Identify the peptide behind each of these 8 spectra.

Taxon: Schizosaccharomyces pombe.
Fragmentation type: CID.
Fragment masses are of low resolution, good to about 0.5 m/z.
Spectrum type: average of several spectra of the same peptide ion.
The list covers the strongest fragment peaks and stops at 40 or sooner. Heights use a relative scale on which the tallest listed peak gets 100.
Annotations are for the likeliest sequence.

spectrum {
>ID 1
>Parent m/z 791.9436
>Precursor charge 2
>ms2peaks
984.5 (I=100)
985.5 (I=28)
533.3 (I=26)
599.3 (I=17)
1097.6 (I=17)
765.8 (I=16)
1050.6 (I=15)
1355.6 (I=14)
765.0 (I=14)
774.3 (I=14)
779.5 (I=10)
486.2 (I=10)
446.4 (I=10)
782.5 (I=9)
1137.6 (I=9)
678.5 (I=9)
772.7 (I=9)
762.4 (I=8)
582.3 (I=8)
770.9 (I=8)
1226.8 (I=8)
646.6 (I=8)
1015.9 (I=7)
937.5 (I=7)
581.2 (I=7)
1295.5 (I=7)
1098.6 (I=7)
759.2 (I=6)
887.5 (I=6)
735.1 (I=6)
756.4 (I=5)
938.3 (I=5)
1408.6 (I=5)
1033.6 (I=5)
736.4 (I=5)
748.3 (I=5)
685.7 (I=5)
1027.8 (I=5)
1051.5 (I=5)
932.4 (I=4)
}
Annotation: y4+ (446.4); y5+ +S (533.3); y8+ +QLL (887.5); y9+ +P (984.5); y10+ +L (1097.6); y11+ +E (1226.8); y12+ +E (1355.6); y12++ (678.5); y13++ +I (735.1); b4+ (486.2); b5+ +L (599.3); b8+ +PQL (937.5); b9+ +L (1050.6); b10+ +S (1137.6); b5-H2O+ (581.2); b5-NH3+ (582.3); b9-NH3+ (1033.6); y9+ isotope (985.5); b9+ isotope (1051.5); y10+ isotope (1098.6)
Top hit: NIEELPQLLSSALR
Estimated confidence: 99%
Not ruled out: none found

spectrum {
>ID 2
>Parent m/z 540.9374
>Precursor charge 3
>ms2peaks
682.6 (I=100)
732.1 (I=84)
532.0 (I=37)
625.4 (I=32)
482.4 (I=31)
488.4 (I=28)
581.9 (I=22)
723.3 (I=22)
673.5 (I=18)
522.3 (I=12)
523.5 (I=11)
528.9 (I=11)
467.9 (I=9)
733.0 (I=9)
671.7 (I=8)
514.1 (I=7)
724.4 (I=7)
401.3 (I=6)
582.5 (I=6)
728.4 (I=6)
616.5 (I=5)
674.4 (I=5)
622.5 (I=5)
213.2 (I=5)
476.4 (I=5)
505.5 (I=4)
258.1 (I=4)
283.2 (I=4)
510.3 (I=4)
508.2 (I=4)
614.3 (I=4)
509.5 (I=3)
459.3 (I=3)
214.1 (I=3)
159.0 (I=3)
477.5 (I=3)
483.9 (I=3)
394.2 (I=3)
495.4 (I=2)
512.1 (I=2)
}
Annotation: y3+ +PER (401.3); y7++ (394.2); y8++ +F (467.9); y9++ +E (532.0); y10++ +V (581.9); y11++ +S (625.4); y12++ +N (682.6); y13++ +V (732.1); y13+++ (488.4); b2+ +SA (159.0); b3+ +V (258.1); b5+ +NS (459.3); y12-H2O++ (673.5)
Top hit: SAVNSVEFGNSKPER
Estimated confidence: 99%
Not ruled out: none found

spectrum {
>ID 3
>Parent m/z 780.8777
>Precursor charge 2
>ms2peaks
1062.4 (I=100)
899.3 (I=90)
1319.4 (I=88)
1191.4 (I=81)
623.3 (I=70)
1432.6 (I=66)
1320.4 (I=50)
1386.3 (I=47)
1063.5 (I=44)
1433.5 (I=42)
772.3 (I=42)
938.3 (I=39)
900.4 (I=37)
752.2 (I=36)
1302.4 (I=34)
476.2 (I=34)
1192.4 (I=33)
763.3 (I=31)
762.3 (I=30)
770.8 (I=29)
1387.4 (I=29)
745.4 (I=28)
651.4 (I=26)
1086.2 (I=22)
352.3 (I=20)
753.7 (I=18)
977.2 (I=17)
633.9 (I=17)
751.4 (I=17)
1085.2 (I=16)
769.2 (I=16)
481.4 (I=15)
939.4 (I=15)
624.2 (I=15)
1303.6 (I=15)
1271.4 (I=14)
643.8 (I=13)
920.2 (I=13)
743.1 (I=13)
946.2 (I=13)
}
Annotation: y3+ +WDR (476.2); y4+ +F (623.3); y5+ +E (752.2); y6+ +F (899.3); y7+ +Y (1062.4); y8+ +E (1191.4); y9+ +Q (1319.4); y10+ +L (1432.6); b7+ (938.3); b8+ +F (1085.2); b9+ +W (1271.4); b10+ +D (1386.3); y9-H2O++ (651.4); b3-H2O+ (352.3); b7-H2O+ (920.2); y4+ isotope (624.2); y6+ isotope (900.4); b7+ isotope (939.4); y7+ isotope (1063.5); y8+ isotope (1192.4); y9+ isotope (1320.4); b10+ isotope (1387.4); y10+ isotope (1433.5)
Top hit: KLQEYFEFWDR
Estimated confidence: 99%
Not ruled out: none found

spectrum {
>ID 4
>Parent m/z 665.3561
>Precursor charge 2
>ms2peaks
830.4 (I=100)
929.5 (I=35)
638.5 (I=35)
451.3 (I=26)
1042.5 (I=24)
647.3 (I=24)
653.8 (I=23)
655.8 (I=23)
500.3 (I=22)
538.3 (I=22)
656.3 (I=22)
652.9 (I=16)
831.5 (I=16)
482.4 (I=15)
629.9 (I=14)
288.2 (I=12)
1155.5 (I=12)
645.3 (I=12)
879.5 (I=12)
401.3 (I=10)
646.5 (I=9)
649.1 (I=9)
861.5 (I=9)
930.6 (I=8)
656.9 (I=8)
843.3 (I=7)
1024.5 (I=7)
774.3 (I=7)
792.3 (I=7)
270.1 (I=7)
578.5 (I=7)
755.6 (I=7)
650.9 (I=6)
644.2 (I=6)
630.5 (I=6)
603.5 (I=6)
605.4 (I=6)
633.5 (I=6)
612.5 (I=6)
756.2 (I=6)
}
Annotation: y3+ +YIR (451.3); y4+ +S (538.3); y6+ +YE (830.4); y7+ +V (929.5); y9++ +IL (578.5); b4+ (401.3); b5+ +V (500.3); b7+ +YE (792.3); b8+ +S (879.5); b3-H2O+ (270.1); b6-H2O+ (645.3); b7-H2O+ (774.3); b8-H2O+ (861.5); b3+ or y2+ (288.2); b9+ or y8+ (1042.5); b10+ or y9+ (1155.5); precursor-H2O++ (656.3); y6+ isotope (831.5); y7+ isotope (930.6)
Top hit: SSILVYESYIR
Estimated confidence: 99%
Not ruled out: none found

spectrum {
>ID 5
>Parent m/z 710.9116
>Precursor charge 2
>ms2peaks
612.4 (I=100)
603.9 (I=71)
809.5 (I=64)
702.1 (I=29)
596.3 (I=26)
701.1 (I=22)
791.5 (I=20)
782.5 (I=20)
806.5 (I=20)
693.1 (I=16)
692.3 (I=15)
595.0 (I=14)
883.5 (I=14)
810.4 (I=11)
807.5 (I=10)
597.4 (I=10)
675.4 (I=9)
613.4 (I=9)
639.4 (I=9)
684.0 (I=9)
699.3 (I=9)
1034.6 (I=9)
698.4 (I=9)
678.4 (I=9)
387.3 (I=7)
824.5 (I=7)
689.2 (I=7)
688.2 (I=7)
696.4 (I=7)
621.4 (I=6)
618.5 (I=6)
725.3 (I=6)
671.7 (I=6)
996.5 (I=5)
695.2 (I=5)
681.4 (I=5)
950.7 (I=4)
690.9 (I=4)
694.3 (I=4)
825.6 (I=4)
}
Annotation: y3+ +PDR (387.3); y5+ +PQ (612.4); y6+ +I (725.3); y7+ +G (782.5); y8+ +T (883.5); y9+ +L (996.5); y11++ +PL (603.9); b6+ (639.4); b7+ +G (696.4); b8+ +I (809.5); b10+ +PQ (1034.6); b6-H2O+ (621.4); b7-H2O+ (678.4); b8-H2O+ (791.5); precursor-H2O++ (702.1); y5+ isotope (613.4); b8+ isotope (810.4)
Top hit: ITPLLTGIPQPDR
Estimated confidence: 99%
Not ruled out: none found

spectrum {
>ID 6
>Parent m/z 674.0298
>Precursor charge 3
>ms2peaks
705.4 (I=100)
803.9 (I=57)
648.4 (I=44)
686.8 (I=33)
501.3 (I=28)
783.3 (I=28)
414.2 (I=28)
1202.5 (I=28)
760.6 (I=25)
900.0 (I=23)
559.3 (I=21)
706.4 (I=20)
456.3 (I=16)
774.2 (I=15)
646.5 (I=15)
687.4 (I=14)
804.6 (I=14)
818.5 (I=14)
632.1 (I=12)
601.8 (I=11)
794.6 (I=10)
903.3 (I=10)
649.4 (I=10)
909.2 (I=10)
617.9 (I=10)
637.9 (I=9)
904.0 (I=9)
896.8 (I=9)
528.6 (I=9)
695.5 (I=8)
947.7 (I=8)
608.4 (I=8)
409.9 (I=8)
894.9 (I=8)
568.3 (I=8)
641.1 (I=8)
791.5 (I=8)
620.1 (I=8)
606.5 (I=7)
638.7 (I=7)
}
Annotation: y4+ (414.2); y5+ +S (501.3); y6+ +F (648.4); y7+ +G (705.4); y8+ +L (818.5); y8++ (409.9); y15++ (783.3); y17++ +QL (903.3); b4+ (456.3); b7+ +PAA (695.5); b11+ (1202.5); b11++ (601.8); b13++ +LG (686.8); b14++ +F (760.6); b15++ +S (803.9); b17++ +PL (909.2); b8-H2O+ (791.5); b17-H2O++ (900.0); y6+ isotope (649.4); y7+ isotope (706.4)
Top hit: LTQLPAANTYELGFSPLGK
Estimated confidence: 99%
Not ruled out: none found

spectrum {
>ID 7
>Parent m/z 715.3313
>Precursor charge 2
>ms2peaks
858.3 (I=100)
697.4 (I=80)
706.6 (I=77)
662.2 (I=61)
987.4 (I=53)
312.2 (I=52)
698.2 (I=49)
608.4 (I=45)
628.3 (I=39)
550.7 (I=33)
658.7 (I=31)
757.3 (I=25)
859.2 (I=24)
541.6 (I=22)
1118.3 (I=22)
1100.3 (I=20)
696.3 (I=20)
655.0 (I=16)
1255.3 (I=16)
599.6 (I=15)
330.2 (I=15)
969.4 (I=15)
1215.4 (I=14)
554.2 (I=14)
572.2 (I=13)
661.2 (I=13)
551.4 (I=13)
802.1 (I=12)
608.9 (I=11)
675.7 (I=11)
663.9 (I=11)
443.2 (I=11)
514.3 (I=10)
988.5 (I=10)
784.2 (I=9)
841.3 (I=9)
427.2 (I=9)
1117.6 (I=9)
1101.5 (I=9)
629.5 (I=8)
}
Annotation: y2+ +HR (312.2); y3+ +D (427.2); y4+ +S (514.3); y5+ +N (628.3); y6+ +E (757.3); y7+ +T (858.3); y8+ +E (987.4); y9++ +L (550.7); y10+ +D (1215.4); y10++ (608.4); y11++ +T (658.7); b3+ +LTD (330.2); b4+ +L (443.2); b5+ +E (572.2); b7+ +TE (802.1); b10+ +NSD (1118.3); b11+ +H (1255.3); y7-NH3+ (841.3); y8-H2O+ (969.4); b5-H2O+ (554.2); b7-H2O+ (784.2); y9+ or b10-H2O+ (1100.3); precursor-H2O++ (706.6); y7+ isotope (859.2); y8+ isotope (988.5)
Top hit: LTDLETENSDHR
Estimated confidence: 99%
Not ruled out: none found

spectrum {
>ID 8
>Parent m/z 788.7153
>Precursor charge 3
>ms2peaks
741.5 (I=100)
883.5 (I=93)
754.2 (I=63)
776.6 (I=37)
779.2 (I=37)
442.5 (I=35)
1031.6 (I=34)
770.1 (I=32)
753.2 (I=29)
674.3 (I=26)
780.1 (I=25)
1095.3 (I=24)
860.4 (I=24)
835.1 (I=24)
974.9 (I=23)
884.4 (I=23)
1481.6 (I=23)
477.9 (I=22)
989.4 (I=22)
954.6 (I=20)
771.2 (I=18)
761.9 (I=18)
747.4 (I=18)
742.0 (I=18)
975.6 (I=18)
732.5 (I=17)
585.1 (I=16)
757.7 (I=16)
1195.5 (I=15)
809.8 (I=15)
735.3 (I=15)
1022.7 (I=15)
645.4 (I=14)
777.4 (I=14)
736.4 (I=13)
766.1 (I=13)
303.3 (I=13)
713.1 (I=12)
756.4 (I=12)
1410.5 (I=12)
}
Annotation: y2+ +QR (303.3); y7+ (883.5); y7++ (442.5); y8+ +A (954.6); y8++ (477.9); y13++ (753.2); y14++ +N (809.8); y17++ +EET (989.4); b6+ (645.4); b11+ (1195.5); b13+ +SQ (1410.5); b14+ +A (1481.6); b14++ (741.5); b18++ (974.9); b19++ +L (1031.6); b14-H2O++ (732.5); b19-H2O++ (1022.7); b8+ or y15++ (860.4); y19++ or b20++ (1095.3); y7+ isotope (884.4)
Top hit: SSIVEETNDGYSQAPEQLLQR
Estimated confidence: 99%
Not ruled out: none found